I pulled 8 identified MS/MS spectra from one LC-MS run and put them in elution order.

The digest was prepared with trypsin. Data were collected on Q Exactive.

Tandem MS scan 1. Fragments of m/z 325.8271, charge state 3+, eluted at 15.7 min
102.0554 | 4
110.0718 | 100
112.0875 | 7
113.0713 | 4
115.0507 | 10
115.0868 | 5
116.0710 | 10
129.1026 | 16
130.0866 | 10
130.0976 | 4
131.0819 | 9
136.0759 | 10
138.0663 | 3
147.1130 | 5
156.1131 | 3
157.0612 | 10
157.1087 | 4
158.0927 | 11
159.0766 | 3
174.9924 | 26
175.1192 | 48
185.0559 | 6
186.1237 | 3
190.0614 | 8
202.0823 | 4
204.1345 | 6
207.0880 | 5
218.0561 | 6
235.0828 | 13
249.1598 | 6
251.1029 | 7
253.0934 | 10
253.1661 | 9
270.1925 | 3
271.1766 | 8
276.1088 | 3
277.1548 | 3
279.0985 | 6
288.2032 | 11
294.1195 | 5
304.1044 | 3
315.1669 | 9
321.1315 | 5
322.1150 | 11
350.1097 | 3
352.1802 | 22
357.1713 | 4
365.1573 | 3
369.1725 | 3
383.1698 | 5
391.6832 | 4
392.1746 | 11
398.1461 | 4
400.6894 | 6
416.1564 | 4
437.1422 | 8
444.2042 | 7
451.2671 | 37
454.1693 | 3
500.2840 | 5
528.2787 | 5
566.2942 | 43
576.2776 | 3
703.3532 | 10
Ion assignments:
175.1192  y1+ +R
288.2032  y2+ +L
451.2671  y3+ +Y
566.2942  y4+ +D
703.3532  y5+ +H
352.1802  y5++
159.0766  b2+ +AS
157.1087  y1-H2O+
158.0927  y1-NH3+
270.1925  y2-H2O+
271.1766  y2-NH3+
400.6894  y6-NH3++
444.2042  y7-NH3++
131.0819  a2+
202.0823  int(SN)
249.1598  int(YL-CO)
251.1029  int(DY-CO)
253.0934  int(HD)
277.1548  int(YL)
279.0985  int(DY)
416.1564  int(HDY)
454.1693  int(SNHD)
110.0718  imm(H)
112.0875  imm(R-NH3)
136.0759  imm(Y)
Peptide call: ASNHDYLR - 99%
Modified residues: none | Calculated monoisotopic mass: 974.4570 Da | Bond coverage: 6 of 7

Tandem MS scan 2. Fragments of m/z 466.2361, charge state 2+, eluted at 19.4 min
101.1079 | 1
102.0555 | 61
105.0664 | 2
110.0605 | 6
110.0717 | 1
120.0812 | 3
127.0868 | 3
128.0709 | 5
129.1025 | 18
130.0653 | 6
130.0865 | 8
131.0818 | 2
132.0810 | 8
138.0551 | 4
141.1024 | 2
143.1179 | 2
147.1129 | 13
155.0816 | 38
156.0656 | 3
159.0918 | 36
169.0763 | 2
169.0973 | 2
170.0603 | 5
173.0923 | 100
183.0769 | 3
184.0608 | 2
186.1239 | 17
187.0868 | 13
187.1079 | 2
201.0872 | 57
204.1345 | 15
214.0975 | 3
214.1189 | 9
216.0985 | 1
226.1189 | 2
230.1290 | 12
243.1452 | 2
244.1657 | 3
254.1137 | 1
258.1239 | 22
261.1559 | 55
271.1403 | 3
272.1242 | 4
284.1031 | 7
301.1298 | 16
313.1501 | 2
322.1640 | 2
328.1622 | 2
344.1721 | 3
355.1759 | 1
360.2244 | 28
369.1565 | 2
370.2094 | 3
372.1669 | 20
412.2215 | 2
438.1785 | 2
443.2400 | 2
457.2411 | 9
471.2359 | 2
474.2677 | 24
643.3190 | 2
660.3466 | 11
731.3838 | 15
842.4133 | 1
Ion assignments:
147.1129  y1+ +K
204.1345  y2+ +G
261.1559  y3+ +G
360.2244  y4+ +V
474.2677  y5+ +N
660.3466  y6+ +W
731.3838  y7+ +A
201.0872  b2+ +AE
272.1242  b3+ +A
129.1025  y1-H2O+
130.0865  y1-NH3+
186.1239  y2-H2O+
187.1079  y2-NH3+
243.1452  y3-H2O+
457.2411  y5-NH3+
643.3190  y6-NH3+
322.1640  y6-NH3++
842.4133  y8-H2O+
183.0769  b2-H2O+
254.1137  b3-H2O+
173.0923  a2+
214.1189  int(NV)
230.1290  int(AW-CO)
258.1239  int(AW)
271.1403  int(NVG)
301.1298  int(WN)
328.1622  int(NVGG)
372.1669  int(AWN)
471.2359  int(AWNV)
101.1079  imm(K)
102.0555  imm(E)
159.0918  imm(W)
Peptide call: AEAWNVGGK - 99%
Modified residues: none | Calculated monoisotopic mass: 930.4559 Da | Bond coverage: 7 of 8

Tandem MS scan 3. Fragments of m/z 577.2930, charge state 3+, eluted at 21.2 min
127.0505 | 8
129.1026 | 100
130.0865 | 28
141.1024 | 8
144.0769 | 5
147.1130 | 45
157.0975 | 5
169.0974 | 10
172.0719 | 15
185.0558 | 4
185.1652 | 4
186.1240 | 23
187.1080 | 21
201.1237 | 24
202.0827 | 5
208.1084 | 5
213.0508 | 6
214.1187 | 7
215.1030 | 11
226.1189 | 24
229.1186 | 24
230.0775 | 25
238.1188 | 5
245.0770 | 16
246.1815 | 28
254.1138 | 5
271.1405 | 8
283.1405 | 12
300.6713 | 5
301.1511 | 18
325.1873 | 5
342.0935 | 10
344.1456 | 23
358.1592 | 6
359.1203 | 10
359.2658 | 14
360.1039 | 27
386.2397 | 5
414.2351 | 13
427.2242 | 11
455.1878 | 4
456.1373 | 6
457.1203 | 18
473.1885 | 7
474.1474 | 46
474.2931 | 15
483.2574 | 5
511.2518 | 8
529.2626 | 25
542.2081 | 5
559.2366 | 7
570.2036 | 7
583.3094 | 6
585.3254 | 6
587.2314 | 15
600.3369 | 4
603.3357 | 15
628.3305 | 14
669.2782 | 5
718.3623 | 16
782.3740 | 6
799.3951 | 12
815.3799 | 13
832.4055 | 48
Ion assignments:
147.1130  y1+ +K
246.1815  y2+ +V
359.2658  y3+ +L
474.2931  y4+ +D
603.3357  y5+ +E
718.3623  y6+ +D
832.4055  y7+ +N
186.1240  b2+ +GK
301.1511  b3+ +D
414.2351  b4+ +L
529.2626  b5+ +D
628.3305  b6+ +V
799.3951  b8+ +NG
129.1026  y1-H2O+
130.0865  y1-NH3+
585.3254  y5-H2O+
815.3799  y7-NH3+
169.0974  b2-NH3+
283.1405  b3-H2O+
511.2518  b5-H2O+
782.3740  b8-NH3+
386.2397  a4+
600.3369  a6+
271.1405  int(VNG)
342.0935  int(DED-H2O)
344.1456  int(DLD)
358.1592  int(EDL)
359.1203  int(NDE)
360.1039  int(DED)
473.1885  int(DEDL)
474.1474  int(NDED)
Peptide call: GKDLDVNGVNDEDLVK - 99%
Modified residues: none | Calculated monoisotopic mass: 1728.8530 Da | Bond coverage: 13 of 15

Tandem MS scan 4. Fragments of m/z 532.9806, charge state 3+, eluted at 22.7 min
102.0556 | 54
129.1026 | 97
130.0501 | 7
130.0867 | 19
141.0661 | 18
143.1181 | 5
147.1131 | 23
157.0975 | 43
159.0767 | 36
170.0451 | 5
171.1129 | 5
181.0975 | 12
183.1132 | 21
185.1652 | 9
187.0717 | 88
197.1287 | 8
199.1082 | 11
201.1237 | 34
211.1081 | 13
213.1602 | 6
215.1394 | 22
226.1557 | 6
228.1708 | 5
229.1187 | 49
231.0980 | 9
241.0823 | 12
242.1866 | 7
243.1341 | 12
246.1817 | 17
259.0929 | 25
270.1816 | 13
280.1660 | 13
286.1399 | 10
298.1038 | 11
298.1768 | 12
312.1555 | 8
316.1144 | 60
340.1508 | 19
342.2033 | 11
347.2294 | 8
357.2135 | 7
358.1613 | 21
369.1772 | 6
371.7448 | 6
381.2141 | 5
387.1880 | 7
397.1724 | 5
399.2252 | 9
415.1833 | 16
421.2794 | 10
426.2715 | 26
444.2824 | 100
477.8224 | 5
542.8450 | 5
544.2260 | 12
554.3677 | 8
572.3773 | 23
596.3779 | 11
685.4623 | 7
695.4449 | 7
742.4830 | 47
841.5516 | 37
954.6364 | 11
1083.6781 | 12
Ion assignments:
147.1131  y1+ +K
246.1817  y2+ +V
347.2294  y3+ +T
444.2824  y4+ +P
572.3773  y5+ +K
685.4623  y6+ +I
742.4830  y7+ +G
371.7448  y7++
841.5516  y8+ +V
421.2794  y8++
954.6364  y9+ +I
477.8224  y9++
1083.6781  y10+ +E
157.0975  b2+ +VG
286.1399  b3+ +E
415.1833  b4+ +E
130.0867  y1-NH3+
228.1708  y2-H2O+
426.2715  y4-H2O+
554.3677  y5-H2O+
397.1724  b4-H2O+
129.1026  a2+
387.1880  a4+
143.1181  int(GI-CO)
159.0767  int(GE-CO)
171.1129  int(GI)
181.0975  int(PT-H2O)
183.1132  int(TV-H2O)
185.1652  int(IV-CO)
187.0717  int(GE)
199.1082  int(PT)
201.1237  int(TV)
211.1081  int(EV-H2O)
213.1602  int(IV)
215.1394  int(EI-CO)
226.1557  int(KP)
229.1187  int(EV)
231.0980  int(EE-CO)
241.0823  int(EE-H2O)
242.1866  int(IK)
243.1341  int(EI)
259.0929  int(EE)
270.1816  int(IVG)
280.1660  int(PTV-H2O)
298.1038  int(GEE-H2O)
298.1768  int(PTV)
316.1144  int(GEE)
340.1508  int(EEV-H2O)
342.2033  int(VEI)
358.1613  int(EEV)
399.2252  int(EIVG)
102.0556  imm(E)
Peptide call: VGEEVEIVGIKPTVK - 99%
Modified residues: none | Calculated monoisotopic mass: 1595.9134 Da | Bond coverage: 13 of 14

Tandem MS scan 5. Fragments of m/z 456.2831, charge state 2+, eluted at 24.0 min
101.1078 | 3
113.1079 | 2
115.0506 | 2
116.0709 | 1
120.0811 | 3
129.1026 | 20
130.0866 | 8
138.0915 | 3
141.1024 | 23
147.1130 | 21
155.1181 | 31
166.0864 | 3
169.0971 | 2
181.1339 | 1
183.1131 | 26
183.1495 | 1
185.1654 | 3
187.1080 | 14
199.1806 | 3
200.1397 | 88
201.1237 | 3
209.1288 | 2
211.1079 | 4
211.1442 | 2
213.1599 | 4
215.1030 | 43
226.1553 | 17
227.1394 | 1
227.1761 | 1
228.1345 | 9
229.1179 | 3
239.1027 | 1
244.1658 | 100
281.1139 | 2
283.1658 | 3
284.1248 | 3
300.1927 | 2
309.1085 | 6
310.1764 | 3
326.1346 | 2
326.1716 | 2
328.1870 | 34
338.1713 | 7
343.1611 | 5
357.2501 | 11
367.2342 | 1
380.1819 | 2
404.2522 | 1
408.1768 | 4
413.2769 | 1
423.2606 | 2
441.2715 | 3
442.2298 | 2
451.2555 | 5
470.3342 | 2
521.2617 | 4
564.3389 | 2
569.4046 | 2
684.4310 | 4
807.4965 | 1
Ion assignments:
147.1130  y1+ +K
244.1658  y2+ +P
357.2501  y3+ +I
470.3342  y4+ +I
569.4046  y5+ +V
684.4310  y6+ +D
228.1345  b2+ +NI
343.1611  b3+ +D
442.2298  b4+ +V
129.1026  y1-H2O+
130.0866  y1-NH3+
226.1553  y2-H2O+
227.1394  y2-NH3+
211.1079  b2-NH3+
326.1346  b3-NH3+
200.1397  a2+
183.1495  int(IP-CO)
185.1654  int(VI-CO)
187.1080  int(DV-CO)
199.1806  int(II-CO)
201.1237  int(ID-CO)
211.1442  int(IP)
213.1599  int(VI)
215.1030  int(DV)
227.1761  int(II)
229.1179  int(ID)
328.1870  int(IDV)
441.2715  int(IDVI)
101.1078  imm(K)
Peptide call: NIDVIIPK - 99%
Modified residues: none | Calculated monoisotopic mass: 910.5488 Da | Bond coverage: 6 of 7

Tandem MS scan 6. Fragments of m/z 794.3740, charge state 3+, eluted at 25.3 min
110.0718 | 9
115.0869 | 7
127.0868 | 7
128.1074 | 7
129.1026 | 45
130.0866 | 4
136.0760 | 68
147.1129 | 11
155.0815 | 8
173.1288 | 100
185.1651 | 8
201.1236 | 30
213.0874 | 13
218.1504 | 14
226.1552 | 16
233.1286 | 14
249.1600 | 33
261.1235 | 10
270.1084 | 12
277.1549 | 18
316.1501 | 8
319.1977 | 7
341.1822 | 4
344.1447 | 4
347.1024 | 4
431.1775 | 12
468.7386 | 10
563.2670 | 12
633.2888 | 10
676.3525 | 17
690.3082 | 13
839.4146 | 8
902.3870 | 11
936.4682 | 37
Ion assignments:
147.1129  y1+ +K
218.1504  y2+ +A
319.1977  y3+ +T
563.2670  y5+ +DE
676.3525  y6+ +L
839.4146  y7+ +Y
936.4682  y8+ +P
468.7386  y8++
201.1236  b2+ +SL
316.1501  b3+ +D
431.1775  b4+ +D
129.1026  y1-H2O+
130.0866  y1-NH3+
173.1288  a2+
127.0868  int(GP-CO)
155.0815  int(GP)
213.0874  int(PD)
226.1552  int(PK)
233.1286  int(PY-CO)
249.1600  int(YL-CO)
261.1235  int(PY)
270.1084  int(GPD)
277.1549  int(YL)
341.1822  int(PKD)
344.1447  int(LDD)
633.2888  int(PKDYE)
690.3082  int(PKDYEG)
136.0760  imm(Y)
Peptide call: SLDDLPKDYEGPDPYLDETAK - 99%
Modified residues: none | Calculated monoisotopic mass: 2380.0958 Da | Bond coverage: 10 of 20

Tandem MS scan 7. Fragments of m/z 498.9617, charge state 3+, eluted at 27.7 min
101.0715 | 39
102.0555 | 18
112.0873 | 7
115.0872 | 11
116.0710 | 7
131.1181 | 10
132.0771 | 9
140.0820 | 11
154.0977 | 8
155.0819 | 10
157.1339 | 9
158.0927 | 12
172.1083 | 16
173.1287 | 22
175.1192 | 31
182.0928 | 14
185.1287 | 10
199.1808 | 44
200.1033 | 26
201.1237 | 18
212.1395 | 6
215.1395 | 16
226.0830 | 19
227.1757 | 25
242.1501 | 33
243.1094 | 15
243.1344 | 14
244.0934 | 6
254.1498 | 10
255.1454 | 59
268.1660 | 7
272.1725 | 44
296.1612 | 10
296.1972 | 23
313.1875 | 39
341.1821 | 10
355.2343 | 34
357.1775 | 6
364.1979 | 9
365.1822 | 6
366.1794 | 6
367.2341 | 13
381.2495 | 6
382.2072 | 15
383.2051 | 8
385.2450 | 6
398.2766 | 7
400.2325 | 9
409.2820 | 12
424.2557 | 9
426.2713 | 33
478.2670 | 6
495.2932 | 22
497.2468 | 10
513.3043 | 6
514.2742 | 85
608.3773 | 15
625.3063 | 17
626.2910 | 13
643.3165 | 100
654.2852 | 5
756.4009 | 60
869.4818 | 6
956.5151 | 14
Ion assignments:
175.1192  y1+ +R
272.1725  y2+ +P
400.2325  y3+ +Q
514.2742  y4+ +N
643.3165  y5+ +E
756.4009  y6+ +L
869.4818  y7+ +I
956.5151  y8+ +S
227.1757  b2+ +IL
355.2343  b3+ +Q
426.2713  b4+ +A
158.0927  y1-NH3+
255.1454  y2-NH3+
383.2051  y3-NH3+
497.2468  y4-NH3+
625.3063  y5-H2O+
626.2910  y5-NH3+
608.3773  b6-H2O+
199.1808  a2+
398.2766  a4+
157.1339  int(AI-CO)
172.1083  int(QA-CO)
173.1287  int(IS-CO)
185.1287  int(AI)
200.1033  int(QA)
201.1237  int(IS)
215.1395  int(LE-CO)
226.0830  int(EN-H2O)
242.1501  int(LQ)
243.1094  int(NQ)
243.1344  int(LE)
244.0934  int(EN)
313.1875  int(LQA)
357.1775  int(LEN)
385.2450  int(AISI)
101.0715  imm(Q)
102.0555  imm(E)
112.0873  imm(R-NH3)
Peptide call: ILQAISILENQPR - 99%
Modified residues: none | Calculated monoisotopic mass: 1493.8566 Da | Bond coverage: 11 of 12

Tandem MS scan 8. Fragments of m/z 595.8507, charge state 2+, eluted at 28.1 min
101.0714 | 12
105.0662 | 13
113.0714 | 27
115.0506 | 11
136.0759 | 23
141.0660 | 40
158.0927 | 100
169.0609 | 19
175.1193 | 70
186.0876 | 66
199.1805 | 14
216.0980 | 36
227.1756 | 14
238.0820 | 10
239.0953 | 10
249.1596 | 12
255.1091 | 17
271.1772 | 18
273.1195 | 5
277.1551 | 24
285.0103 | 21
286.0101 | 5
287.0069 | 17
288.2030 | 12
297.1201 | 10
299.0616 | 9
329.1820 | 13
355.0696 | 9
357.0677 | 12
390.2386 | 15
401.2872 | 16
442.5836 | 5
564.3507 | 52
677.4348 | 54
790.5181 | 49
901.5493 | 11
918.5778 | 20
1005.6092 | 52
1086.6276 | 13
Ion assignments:
175.1193  y1+ +R
288.2030  y2+ +L
401.2872  y3+ +L
564.3507  y4+ +Y
677.4348  y5+ +I
790.5181  y6+ +L
918.5778  y7+ +Q
1005.6092  y8+ +S
186.0876  b2+ +NA
273.1195  b3+ +S
271.1772  y2-NH3+
901.5493  y7-NH3+
169.0609  b2-NH3+
255.1091  b3-H2O+
158.0927  a2+
199.1805  int(LI-CO)
216.0980  int(SQ)
227.1756  int(LI)
249.1596  int(IY-CO)
277.1551  int(IY)
329.1820  int(SQL)
390.2386  int(LIY)
101.0714  imm(Q)
136.0759  imm(Y)
Peptide call: NASQLIYLLR - 99%
Modified residues: none | Calculated monoisotopic mass: 1189.6819 Da | Bond coverage: 8 of 9